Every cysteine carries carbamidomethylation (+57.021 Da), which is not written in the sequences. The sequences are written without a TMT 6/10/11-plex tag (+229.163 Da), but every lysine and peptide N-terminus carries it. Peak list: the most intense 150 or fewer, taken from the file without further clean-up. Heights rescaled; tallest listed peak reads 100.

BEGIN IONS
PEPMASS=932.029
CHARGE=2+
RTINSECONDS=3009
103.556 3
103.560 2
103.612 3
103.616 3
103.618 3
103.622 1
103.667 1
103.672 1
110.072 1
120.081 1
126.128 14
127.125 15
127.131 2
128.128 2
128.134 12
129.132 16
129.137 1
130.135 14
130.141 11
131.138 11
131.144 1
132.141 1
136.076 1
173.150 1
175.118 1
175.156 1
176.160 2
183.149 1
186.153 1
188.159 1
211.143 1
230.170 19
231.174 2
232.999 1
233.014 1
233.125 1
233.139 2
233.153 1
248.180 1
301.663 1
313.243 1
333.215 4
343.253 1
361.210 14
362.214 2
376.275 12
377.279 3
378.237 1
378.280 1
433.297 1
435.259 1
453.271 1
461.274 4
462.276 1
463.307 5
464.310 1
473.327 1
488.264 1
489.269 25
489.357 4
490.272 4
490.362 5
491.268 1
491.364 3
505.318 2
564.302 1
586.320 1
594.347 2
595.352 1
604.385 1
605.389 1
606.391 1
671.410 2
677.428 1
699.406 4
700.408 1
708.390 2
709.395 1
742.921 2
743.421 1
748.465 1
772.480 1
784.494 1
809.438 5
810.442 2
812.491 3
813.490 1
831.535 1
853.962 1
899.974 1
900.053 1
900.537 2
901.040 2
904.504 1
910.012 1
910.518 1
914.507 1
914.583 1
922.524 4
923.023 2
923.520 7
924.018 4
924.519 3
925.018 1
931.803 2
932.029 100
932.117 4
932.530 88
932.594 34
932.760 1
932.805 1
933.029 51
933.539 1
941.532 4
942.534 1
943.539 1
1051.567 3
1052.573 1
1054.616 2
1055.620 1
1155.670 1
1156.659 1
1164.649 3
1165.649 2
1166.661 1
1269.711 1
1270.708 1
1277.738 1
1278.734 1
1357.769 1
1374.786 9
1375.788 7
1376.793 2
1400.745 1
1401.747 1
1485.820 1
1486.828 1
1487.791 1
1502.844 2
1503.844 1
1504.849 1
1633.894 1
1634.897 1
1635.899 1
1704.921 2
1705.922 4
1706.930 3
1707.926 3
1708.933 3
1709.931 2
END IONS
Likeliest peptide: MQPILEITNMSK, 0.99
Elemental formula: C76[13C]8H145N17[15N]2O23S2
Share of listed intensity explained: 73%
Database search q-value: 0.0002
Source protein: ABC transporter ATP-binding protein (DQK91_13010, A0A6P1ZGD5)
Location: 1-12
Protein's organism: Oceanidesulfovibrio marinus
Precursor neutral mass: 1862.043 Da
Order not fixed by the main ion series: none
Marked peaks:
126.128	tag reporter
127.125	tag reporter
127.131	tag reporter
128.128	tag reporter
128.134	tag reporter
129.132	tag reporter
129.137	tag reporter
130.135	tag reporter
130.141	tag reporter
131.138	tag reporter
131.144	tag reporter
132.141	tag reporter+i
183.149	int. PI-CO
211.143	int. PI
230.170	cleaved tag
231.174	cleaved tag+i
333.215	a1
361.210	b1
362.214	b1+i
376.275	y1
377.279	y1+i
378.280	y1+2i
453.271	int. PILE
461.274	a2
462.276	a2+i
463.307	y2
464.310	y2+i
489.269	b2
490.272	b2+i
586.320	b3
594.347	y3
595.352	y3+i
671.410	a4
699.406	b4
700.408	b4+i
708.390	y4
709.395	y4+i
742.921	y11-H2O^2
743.421	y11-H2O^2+i
784.494	a5
809.438	y5
810.442	y5+i
812.491	b5
813.490	b5+i
904.504	y6-H2O
922.524	y6
923.520	prec-NH3^2
924.018	prec-NH3^2+i
924.519	prec-NH3^2+2i
925.018	prec-NH3^2+3i
932.029	prec^2
932.530	prec^2+i
941.532	b6
942.534	b6+i
943.539	b6+2i
1051.567	y7
1052.573	y7+i
1054.616	b7
1055.620	b7+i
1155.670	b8
1164.649	y8
1165.649	y8+i
1166.661	y8+2i
1269.711	b9
1270.708	b9+i
1277.738	y9
1278.734	y9+i
1357.769	y10-NH3
1374.786	y10
1375.788	y10+i
1376.793	y10+2i
1400.745	b10
1401.747	b10+i
1485.820	y11-NH3
1486.828	y11-NH3+i
1487.791	b11
1502.844	y11
1503.844	y11+i
1504.849	y11+2i

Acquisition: Source species: Oceanidesulfovibrio marinus. Experimental condition: run type: fraction series; strain: CS1; material: cells. The peptides come from proteins digested with trypsin. Which instrument and fragmentation? Q Exactive Plus and HCD.